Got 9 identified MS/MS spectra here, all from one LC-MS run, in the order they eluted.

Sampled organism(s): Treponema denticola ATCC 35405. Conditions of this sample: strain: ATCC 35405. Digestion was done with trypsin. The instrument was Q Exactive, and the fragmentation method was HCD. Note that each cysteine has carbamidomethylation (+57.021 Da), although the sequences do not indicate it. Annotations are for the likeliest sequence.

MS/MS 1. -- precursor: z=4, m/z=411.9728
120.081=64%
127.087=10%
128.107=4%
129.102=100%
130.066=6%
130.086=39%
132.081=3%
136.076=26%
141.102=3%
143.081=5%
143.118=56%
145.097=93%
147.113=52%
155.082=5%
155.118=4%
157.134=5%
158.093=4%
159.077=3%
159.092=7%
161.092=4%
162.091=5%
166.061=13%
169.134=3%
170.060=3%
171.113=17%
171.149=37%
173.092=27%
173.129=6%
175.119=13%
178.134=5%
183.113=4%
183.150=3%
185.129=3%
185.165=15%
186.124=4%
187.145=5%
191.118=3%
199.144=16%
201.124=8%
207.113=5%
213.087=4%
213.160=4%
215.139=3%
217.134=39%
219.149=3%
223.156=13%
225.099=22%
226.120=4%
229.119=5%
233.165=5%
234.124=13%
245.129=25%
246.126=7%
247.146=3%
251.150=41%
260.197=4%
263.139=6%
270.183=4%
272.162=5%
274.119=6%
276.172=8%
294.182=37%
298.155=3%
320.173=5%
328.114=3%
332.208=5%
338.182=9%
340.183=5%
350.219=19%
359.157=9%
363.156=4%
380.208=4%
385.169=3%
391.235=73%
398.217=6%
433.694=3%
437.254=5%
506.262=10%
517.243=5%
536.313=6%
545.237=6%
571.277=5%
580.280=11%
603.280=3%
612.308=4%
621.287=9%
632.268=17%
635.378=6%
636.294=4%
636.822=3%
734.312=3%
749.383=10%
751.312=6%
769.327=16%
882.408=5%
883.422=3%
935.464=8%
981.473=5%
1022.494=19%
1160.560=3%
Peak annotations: 120.081 is Imm-F, 129.102 is y1-H2O, 130.086 is y1-NH3, 145.097 is a2, 147.113 is y1, 155.082 is b2-H2O, 159.092 is Imm-W, 173.092 is b2, 270.183 is internal AVV, 272.162 is b3, 276.172 is y2-H2O, 294.182 is y2, 320.173 is internal LHS-H2O, 328.114 is internal DDP, 338.182 is internal LHS, 350.219 is internal VLH, 359.157 is internal KDD, 391.235 is y3, 437.254 is internal VLHS, 506.262 is y4, 517.243 is internal SWKD, 545.237 is internal WKDD, 571.277 is y9-H2O(2+), 580.280 is y9(2+), 603.280 is y5-H2O, 621.287 is y5, 636.822 is y10(2+), 749.383 is y6, 935.464 is y7, 1022.494 is y8
Peptide: TAVVLHSWKDDPFK picked at isotope +2
How sure: 0.99
Mods: none
Intensity explained: 51%
Bonds covered: 12 of 13
Species: Treponema denticola

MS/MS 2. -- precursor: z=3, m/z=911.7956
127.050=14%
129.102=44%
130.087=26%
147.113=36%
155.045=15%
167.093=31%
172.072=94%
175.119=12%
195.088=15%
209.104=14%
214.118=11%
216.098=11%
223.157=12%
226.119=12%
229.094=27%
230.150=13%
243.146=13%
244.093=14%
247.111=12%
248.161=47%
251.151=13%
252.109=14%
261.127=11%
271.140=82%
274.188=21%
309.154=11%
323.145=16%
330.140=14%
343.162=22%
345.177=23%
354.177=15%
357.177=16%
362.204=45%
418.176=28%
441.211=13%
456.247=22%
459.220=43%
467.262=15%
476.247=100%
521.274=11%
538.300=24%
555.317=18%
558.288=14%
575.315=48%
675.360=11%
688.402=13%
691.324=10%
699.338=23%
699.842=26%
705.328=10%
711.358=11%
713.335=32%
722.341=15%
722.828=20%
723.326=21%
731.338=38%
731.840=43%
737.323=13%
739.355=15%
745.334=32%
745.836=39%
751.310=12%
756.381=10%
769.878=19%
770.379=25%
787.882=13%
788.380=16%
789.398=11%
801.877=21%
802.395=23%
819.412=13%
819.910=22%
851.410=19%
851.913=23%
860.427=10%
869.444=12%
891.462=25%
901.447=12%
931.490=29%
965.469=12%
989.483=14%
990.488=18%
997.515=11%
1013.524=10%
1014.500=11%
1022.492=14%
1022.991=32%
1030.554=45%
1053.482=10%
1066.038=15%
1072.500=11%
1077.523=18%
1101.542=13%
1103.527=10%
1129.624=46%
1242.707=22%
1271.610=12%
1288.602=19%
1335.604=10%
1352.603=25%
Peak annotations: 129.102 is y1-H2O, 130.087 is y1-NH3, 147.113 is y1, 155.045 is b2-NH3, 167.093 is internal GH-CO, 172.072 is b2, 195.088 is internal GH, 209.104 is internal AH, 214.118 is internal NV, 216.098 is internal NT, 223.157 is internal HL-CO, 229.094 is internal NN, 230.150 is y2-H2O, 243.146 is a3, 244.093 is internal EN, 247.111 is internal VM(+15.99), 248.161 is y2, 251.151 is internal HL, 252.109 is internal HN, 261.127 is internal M(+15.99)L, 271.140 is b3, 323.145 is internal AHN, 330.140 is internal NNT, 343.162 is internal VEN, 345.177 is y3-NH3, 354.177 is b4-CH4SO, 357.177 is internal ENI, 362.204 is y3, 418.176 is b4, 456.247 is internal VENI, 459.220 is y4-NH3, 467.262 is b5-CH4SO, 476.247 is y4, 538.300 is b6-CH4SO, 558.288 is y5-NH3, 575.315 is y5, 675.360 is b7-CH4SO, 688.402 is y6, 711.358 is a7, 739.355 is b7, 745.334 is b14(2+), 745.836 is b14(2+) isotope, 789.398 is b8-CH4SO, 801.877 is b15(2+), 851.410 is b16(2+), 851.913 is b16(2+) isotope, 931.490 is y8, 965.469 is b18(2+), 989.483 is b10-CH4SO, 990.488 is b10-CH4SO isotope, 1013.524 is y9-NH3, 1022.492 is b19(2+), 1022.991 is b19(2+) isotope, 1030.554 is y9, 1053.482 is b10, 1103.527 is b11-CH4SO, 1129.624 is y10, 1242.707 is y11, 1288.602 is b13-CH4SO, 1352.603 is b13
Peptide: GNVM(+15.99)LAHNAENQGHLVVENIVNNTK picked at isotope +2
How sure: 0.99
Mods: oxidation on M4
Intensity explained: 69%
Bonds covered: 17 of 24
Species: Treponema denticola

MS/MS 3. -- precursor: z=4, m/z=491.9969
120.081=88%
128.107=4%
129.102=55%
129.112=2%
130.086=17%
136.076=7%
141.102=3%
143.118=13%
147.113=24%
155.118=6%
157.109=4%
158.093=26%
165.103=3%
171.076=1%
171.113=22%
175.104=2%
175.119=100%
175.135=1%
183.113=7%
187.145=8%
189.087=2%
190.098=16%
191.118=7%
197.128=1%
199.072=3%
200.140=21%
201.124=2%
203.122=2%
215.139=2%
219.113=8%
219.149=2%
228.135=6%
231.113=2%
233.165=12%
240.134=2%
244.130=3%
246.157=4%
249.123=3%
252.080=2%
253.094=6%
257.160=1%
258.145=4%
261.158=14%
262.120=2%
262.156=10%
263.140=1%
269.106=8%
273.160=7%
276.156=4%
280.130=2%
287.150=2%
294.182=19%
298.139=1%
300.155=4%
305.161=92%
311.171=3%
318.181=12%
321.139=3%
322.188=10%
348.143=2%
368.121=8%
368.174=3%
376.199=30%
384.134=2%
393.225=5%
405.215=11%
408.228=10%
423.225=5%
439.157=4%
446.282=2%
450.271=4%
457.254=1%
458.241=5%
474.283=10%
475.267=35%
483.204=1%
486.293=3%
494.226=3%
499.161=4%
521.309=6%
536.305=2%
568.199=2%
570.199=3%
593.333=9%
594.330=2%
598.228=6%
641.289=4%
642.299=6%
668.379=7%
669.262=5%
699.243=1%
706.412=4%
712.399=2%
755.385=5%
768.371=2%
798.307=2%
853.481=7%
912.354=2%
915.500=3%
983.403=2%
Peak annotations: 120.081 is Imm-F, 129.102 is y1-H2O, 130.086 is y1-NH3, 147.113 is y1, 203.122 is a2, 231.113 is b2, 294.182 is y2, 300.155 is internal GLE, 318.181 is internal FLG, 368.121 is internal HDD, 368.174 is b3, 384.134 is internal MHD, 405.215 is y3-H2O, 423.225 is y3, 439.157 is internal HDDA, 483.204 is b4, 499.161 is internal MHDD, 536.305 is y4, 593.333 is y5, 598.228 is b5, 669.262 is b6, 706.412 is y6, 798.307 is b7, 853.481 is y7, 912.354 is b8, 983.403 is b9
Peptide: VMHDDAENAKFLGLEFK picked at isotope +1
How sure: 0.99
Mods: none
Intensity explained: 32%
Bonds covered: 15 of 16
Species: Treponema denticola

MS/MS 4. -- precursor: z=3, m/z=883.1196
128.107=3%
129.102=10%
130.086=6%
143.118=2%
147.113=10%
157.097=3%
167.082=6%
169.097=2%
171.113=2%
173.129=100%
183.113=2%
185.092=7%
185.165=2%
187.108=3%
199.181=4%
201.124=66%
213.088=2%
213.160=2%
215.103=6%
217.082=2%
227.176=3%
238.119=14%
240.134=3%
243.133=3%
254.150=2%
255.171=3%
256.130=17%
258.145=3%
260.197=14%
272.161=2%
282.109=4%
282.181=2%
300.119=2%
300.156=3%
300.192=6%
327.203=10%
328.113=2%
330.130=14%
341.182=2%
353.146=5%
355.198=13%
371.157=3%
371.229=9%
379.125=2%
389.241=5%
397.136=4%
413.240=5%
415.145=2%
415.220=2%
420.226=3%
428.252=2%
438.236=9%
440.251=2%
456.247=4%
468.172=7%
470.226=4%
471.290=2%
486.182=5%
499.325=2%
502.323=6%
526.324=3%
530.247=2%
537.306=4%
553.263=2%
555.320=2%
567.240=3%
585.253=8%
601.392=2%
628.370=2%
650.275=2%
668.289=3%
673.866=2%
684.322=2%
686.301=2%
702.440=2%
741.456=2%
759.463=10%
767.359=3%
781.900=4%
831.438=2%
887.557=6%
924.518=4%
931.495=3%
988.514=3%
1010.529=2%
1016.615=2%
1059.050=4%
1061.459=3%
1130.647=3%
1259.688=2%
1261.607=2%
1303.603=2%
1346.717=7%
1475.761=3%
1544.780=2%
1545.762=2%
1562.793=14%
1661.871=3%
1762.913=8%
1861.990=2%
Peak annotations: 129.102 is y1-H2O, 130.086 is y1-NH3, 143.118 is internal AV-CO, 147.113 is y1, 157.097 is internal PS-CO, 167.082 is internal PS-H2O, 169.097 is internal VS-H2O, 171.113 is internal AV, 173.129 is a2, 183.113 is b2-H2O, 185.092 is internal PS, 185.165 is internal LV-CO, 187.108 is internal VS, 201.124 is b2, 213.088 is internal DP, 213.160 is internal LV, 215.103 is internal VD, 217.082 is internal SE, 238.119 is internal PSA-H2O, 240.134 is internal EK-H2O, 243.133 is internal IE, 254.150 is internal AVT-H2O, 256.130 is internal PSA, 258.145 is internal EK, 260.197 is y2, 272.161 is internal AVT, 282.109 is internal DPS-H2O, 282.181 is b3-H2O, 300.119 is internal DPS, 300.192 is b3, 328.113 is internal DDP, 330.130 is internal VDD, 355.198 is internal PSAV, 371.157 is internal DPSA, 371.229 is y3-H2O, 389.241 is y3, 415.145 is internal DDPS, 415.220 is b4, 456.247 is internal PSAVT, 502.323 is y4, 530.247 is b5, 601.392 is y5, 673.866 is y12(2+), 702.440 is y6, 741.456 is y7-H2O, 759.463 is y7, 767.359 is b8-H2O, 781.900 is y14(2+), 831.438 is y15(2+), 887.557 is y8, 931.495 is y17(2+), 1010.529 is y19(2+), 1059.050 is y20(2+), 1130.647 is y10, 1259.688 is y11, 1346.717 is y12, 1475.761 is y13, 1544.780 is y14-H2O, 1545.762 is y14-NH3, 1562.793 is y14, 1661.871 is y15, 1762.913 is y16, 1861.990 is y17
Peptide: SLVDDPSAVTVSESENEKGTVIELK picked at isotope +1
How sure: 0.99
Mods: none
Intensity explained: 78%
Bonds covered: 21 of 24
Species: Treponema denticola

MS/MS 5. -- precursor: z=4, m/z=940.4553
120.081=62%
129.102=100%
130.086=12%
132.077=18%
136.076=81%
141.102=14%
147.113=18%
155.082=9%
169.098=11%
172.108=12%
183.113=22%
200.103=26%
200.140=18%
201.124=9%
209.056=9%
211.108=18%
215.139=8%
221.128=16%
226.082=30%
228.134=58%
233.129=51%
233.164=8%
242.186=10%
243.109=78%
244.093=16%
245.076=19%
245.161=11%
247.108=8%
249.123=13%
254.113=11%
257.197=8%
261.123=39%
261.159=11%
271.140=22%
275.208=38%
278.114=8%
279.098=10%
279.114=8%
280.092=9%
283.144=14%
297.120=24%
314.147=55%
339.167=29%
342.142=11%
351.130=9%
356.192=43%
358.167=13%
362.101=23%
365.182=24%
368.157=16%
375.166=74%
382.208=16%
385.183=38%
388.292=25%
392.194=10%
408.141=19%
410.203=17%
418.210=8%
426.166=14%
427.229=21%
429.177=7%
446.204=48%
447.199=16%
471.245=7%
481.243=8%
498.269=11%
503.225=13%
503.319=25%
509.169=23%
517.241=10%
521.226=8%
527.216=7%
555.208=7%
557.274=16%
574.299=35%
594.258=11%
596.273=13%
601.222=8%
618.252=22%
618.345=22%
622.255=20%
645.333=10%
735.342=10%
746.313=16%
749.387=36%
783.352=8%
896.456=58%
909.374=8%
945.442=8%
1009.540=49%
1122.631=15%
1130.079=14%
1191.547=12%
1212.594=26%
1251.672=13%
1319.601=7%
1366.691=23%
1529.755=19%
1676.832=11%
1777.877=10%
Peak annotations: 120.081 is Imm-F, 129.102 is y1-H2O, 130.086 is y1-NH3, 136.076 is Imm-Y, 147.113 is y1, 200.140 is a2, 211.108 is b2-NH3, 228.134 is b2, 257.197 is y2-H2O, 271.140 is internal QAA, 275.208 is y2, 314.147 is internal NQA, 339.167 is b3-NH3, 356.192 is b3, 362.101 is internal MDD, 375.166 is internal PYN, 385.183 is internal NQAA, 388.292 is y3, 408.141 is internal YDE, 410.203 is b4-NH3, 426.166 is internal FYD, 427.229 is b4, 446.204 is internal APYN, 471.245 is internal DEIL, 481.243 is b5-NH3, 498.269 is b5, 503.225 is internal PYNQ, 503.319 is y4, 509.169 is internal FMDD, 521.226 is internal YDEI, 527.216 is internal TFYD, 555.208 is internal FYDE, 574.299 is internal PYNAK, 618.252 is internal PYNQD, 618.345 is y5, 746.313 is internal PYNQDQ, 749.387 is y6, 896.456 is y7, 1009.540 is y8, 1122.631 is y9, 1251.672 is y10, 1366.691 is y11, 1529.755 is y12, 1676.832 is y13, 1777.877 is y14
Peptide: INQAAPYNAKPYNQDQYTFYDEILFMDDIKK picked at isotope +2
How sure: 0.90
Mods: none
Intensity explained: 60%
Bonds covered: 18 of 30
Species: Treponema denticola

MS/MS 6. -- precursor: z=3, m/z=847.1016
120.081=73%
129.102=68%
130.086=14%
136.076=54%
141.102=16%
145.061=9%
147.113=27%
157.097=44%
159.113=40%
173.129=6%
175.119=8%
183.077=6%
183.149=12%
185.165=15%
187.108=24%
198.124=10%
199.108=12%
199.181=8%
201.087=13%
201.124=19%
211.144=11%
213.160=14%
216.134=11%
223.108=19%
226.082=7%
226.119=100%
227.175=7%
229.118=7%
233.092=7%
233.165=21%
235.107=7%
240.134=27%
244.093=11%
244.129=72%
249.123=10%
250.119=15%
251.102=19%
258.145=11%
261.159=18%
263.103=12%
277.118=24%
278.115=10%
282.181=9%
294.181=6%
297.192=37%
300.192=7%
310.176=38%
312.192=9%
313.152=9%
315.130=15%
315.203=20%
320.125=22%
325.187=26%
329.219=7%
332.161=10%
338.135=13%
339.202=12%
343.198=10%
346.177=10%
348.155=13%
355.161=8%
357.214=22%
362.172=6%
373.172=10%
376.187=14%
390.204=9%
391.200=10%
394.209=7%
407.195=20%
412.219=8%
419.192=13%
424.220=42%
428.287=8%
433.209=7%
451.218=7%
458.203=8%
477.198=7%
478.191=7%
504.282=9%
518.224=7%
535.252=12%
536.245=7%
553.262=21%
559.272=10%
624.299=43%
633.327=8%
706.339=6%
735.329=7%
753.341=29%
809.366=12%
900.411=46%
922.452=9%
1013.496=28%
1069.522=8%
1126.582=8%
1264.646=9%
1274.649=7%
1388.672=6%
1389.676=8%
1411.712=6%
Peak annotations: 120.081 is Imm-F, 129.102 is a2, 130.086 is y1-NH3, 136.076 is Imm-Y, 145.061 is internal GS, 147.113 is y1, 157.097 is b2, 159.113 is internal SV-CO, 173.129 is internal LS-CO, 183.077 is internal EA-H2O, 185.165 is internal VL-CO, 187.108 is internal SV, 199.181 is internal II-CO, 201.087 is internal EA, 201.124 is internal LS, 213.160 is internal VL, 216.134 is a3, 223.108 is internal SY-CO, 226.082 is internal EN-H2O, 226.119 is b3-H2O, 227.175 is internal II, 229.118 is internal VE, 233.092 is internal SY-H2O, 233.165 is internal FI-CO, 235.107 is internal DF-CO, 240.134 is internal EK-H2O, 244.093 is internal EN, 244.129 is b3, 249.123 is internal FE-CO, 250.119 is internal NY-CO, 251.102 is internal SY, 258.145 is internal EK, 261.159 is internal FI, 263.103 is internal DF, 277.118 is internal FE, 278.115 is internal NY, 282.181 is internal SVL-H2O, 300.192 is internal SVL, 310.176 is y2, 315.130 is internal AEN, 315.203 is a4, 320.125 is internal SYS-H2O, 325.187 is b4-H2O, 338.135 is internal SYS, 339.202 is internal VEK-H2O, 343.198 is b4, 348.155 is internal FEA, 355.161 is internal EKD-H2O, 357.214 is internal VEK, 373.172 is internal EKD, 376.187 is internal DFI, 390.204 is internal IFE, 391.200 is internal KDF, 407.195 is y3-NH3, 424.220 is y3, 451.218 is internal LSYS, 477.198 is internal FEAE, 478.191 is internal AENY, 504.282 is internal KDFI, 535.252 is y4-H2O, 553.262 is y4, 624.299 is y5, 735.329 is y6-H2O, 753.341 is y6, 900.411 is y7, 1013.496 is y8, 1126.582 is y9, 1264.646 is b12, 1388.672 is y11, 1389.676 is y11 isotope, 1411.712 is b13
Peptide: VGSVLSYSVEKDFIIFEAENYK picked at isotope +2
How sure: 0.99
Mods: none
Intensity explained: 83%
Bonds covered: 14 of 21
Species: Treponema denticola

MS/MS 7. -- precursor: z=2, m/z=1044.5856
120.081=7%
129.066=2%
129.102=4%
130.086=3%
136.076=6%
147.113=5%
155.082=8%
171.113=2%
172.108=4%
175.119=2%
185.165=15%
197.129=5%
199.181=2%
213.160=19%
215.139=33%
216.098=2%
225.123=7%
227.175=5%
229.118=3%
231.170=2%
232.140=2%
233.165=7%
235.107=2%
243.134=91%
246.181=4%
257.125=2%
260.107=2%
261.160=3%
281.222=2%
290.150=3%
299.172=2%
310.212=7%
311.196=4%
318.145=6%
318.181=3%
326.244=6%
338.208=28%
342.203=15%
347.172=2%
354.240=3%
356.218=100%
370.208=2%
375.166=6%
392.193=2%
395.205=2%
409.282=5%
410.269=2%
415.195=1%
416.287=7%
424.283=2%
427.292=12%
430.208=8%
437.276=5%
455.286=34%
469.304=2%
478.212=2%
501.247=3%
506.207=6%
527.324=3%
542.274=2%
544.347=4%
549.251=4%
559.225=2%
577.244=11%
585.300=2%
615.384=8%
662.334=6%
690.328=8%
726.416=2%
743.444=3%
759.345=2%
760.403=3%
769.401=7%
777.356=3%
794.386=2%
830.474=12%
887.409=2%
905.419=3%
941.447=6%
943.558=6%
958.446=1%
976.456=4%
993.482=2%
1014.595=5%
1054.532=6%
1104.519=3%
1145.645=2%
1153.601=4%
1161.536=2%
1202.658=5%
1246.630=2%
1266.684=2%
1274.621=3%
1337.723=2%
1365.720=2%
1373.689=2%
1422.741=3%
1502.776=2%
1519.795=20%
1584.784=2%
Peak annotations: 129.102 is y1-H2O, 130.086 is y1-NH3, 136.076 is Imm-Y, 147.113 is y1, 155.082 is internal PG, 171.113 is internal GL, 185.165 is internal IV-CO, 199.181 is internal II-CO, 213.160 is internal IV, 215.139 is a2, 216.098 is internal SQ, 225.123 is b2-H2O, 227.175 is internal II, 243.134 is b2, 246.181 is y2, 257.125 is internal AQG, 260.107 is internal GMA, 299.172 is internal QGL, 310.212 is internal VIP, 318.145 is internal PGY, 326.244 is internal IIV, 338.208 is b3-H2O, 356.218 is b3, 370.208 is internal AQGL, 375.166 is internal PGYG, 415.195 is internal SQAQ, 416.287 is y4, 427.292 is a4, 437.276 is b4-H2O, 455.286 is b4, 506.207 is internal PGYGM, 527.324 is y5-NH3, 544.347 is y5, 577.244 is internal PGYGMA, 615.384 is y6, 726.416 is y7-NH3, 743.444 is y7, 760.403 is y15(2+), 830.474 is y8, 943.558 is y9, 1014.595 is y10, 1145.645 is y11, 1202.658 is y12, 1365.720 is y13, 1422.741 is y14, 1502.776 is y15-NH3, 1519.795 is y15
Peptide: EIIVIPGYGMALSQAQGLVK picked at isotope +1
How sure: 0.99
Mods: none
Intensity explained: 74%
Bonds covered: 17 of 19
Species: Treponema denticola

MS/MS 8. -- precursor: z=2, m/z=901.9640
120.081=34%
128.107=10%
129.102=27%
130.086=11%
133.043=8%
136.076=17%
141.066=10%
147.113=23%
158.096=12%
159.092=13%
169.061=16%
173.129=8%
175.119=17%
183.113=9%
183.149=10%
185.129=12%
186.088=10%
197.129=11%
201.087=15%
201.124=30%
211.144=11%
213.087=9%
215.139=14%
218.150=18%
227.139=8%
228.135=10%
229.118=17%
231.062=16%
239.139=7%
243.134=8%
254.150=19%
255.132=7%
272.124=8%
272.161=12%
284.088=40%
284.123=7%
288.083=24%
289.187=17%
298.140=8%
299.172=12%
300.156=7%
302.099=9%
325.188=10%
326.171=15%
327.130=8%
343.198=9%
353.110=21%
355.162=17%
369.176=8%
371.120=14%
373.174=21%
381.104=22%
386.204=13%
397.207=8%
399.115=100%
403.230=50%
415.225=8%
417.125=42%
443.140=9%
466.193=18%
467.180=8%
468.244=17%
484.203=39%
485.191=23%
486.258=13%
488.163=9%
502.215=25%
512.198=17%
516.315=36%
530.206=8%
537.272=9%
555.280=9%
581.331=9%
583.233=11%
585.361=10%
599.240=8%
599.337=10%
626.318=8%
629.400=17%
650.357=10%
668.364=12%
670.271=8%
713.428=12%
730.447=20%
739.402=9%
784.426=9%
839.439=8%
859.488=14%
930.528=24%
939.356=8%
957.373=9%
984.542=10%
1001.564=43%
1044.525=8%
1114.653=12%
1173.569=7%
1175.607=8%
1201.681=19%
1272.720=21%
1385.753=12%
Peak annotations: 129.102 is y1-H2O, 130.086 is y1-NH3, 147.113 is y1, 169.061 is b2-H2O, 185.129 is internal IA, 186.088 is internal NA, 197.129 is internal TL-H2O, 201.087 is internal AE, 201.124 is y2-NH3, 215.139 is internal TL, 218.150 is y2, 228.135 is internal LN, 229.118 is internal DI, 231.062 is internal DD, 272.124 is internal AAE, 272.161 is y3-NH3, 284.088 is b3-H2O, 288.083 is internal GDD, 289.187 is y3, 299.172 is internal LNA, 300.156 is internal DIA, 302.099 is b3, 343.198 is internal ASIA, 373.174 is internal AAET, 386.204 is y4-NH3, 399.115 is b4-H2O, 403.230 is y4, 417.125 is b4, 502.215 is a5, 512.198 is b5-H2O, 516.315 is y5, 530.206 is b5, 583.233 is b6-H2O, 629.400 is y6, 670.271 is b7-H2O, 730.447 is y7, 859.488 is y8, 930.528 is y9, 984.542 is y10-NH3, 1001.564 is y10, 1114.653 is y11, 1201.681 is y12, 1272.720 is y13
Peptide: EGDDIASIAAETLLNAAK picked at isotope +1
How sure: 0.99
Mods: none
Intensity explained: 56%
Bonds covered: 15 of 17
Species: Treponema denticola

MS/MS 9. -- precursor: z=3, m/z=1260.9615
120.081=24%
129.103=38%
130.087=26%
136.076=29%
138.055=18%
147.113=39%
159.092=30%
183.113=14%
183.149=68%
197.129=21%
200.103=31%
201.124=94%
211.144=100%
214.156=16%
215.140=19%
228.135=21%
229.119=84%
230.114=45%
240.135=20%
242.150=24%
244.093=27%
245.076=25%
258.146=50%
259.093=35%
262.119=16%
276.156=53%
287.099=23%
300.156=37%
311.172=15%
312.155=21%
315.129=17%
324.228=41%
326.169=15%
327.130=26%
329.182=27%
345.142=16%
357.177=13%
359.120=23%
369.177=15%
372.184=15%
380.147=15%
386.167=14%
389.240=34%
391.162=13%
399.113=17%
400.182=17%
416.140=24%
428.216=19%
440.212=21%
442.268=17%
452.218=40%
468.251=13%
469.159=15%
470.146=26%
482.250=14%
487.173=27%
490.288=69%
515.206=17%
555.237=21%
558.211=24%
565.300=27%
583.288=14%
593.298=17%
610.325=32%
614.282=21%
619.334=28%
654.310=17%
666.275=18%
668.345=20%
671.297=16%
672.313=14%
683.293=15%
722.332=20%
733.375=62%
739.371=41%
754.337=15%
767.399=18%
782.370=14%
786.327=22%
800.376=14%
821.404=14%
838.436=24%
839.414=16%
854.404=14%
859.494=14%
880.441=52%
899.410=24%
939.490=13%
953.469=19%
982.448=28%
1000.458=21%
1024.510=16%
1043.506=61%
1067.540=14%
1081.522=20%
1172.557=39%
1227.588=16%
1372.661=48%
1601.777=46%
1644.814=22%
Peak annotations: 120.081 is Imm-F, 129.103 is y1-H2O, 130.087 is y1-NH3, 136.076 is Imm-Y, 147.113 is y1, 201.124 is a2, 229.119 is b2, 244.093 is internal GEG, 258.146 is y2-H2O, 276.156 is y2, 287.099 is internal GND, 300.156 is b3, 311.172 is internal TVQ-H2O, 315.129 is internal QGE, 324.228 is internal LPL, 327.130 is internal NET-H2O, 329.182 is internal TVQ, 345.142 is internal NET, 359.120 is internal NDE, 380.147 is internal SEY, 386.167 is internal AQGE, 389.240 is y3, 391.162 is internal FNE, 400.182 is internal IGND, 416.140 is internal GNDE, 428.216 is b4, 442.268 is internal LTVQ, 490.288 is y4, 610.325 is internal PLIGND, 614.282 is b6, 619.334 is y5, 671.297 is b7, 733.375 is y6, 786.327 is b8, 880.441 is y7, 899.410 is b9, 982.448 is b10-H2O, 1000.458 is b10, 1043.506 is y8, 1081.522 is b11-H2O, 1172.557 is y9, 1227.588 is b12, 1372.661 is y11, 1601.777 is y13
Peptide: DIAQGEGDLTVQLPLIGNDEVTQLSEYFNETIEK picked at isotope +2
How sure: 0.98
Mods: none
Intensity explained: 54%
Bonds covered: 20 of 33
Species: Treponema denticola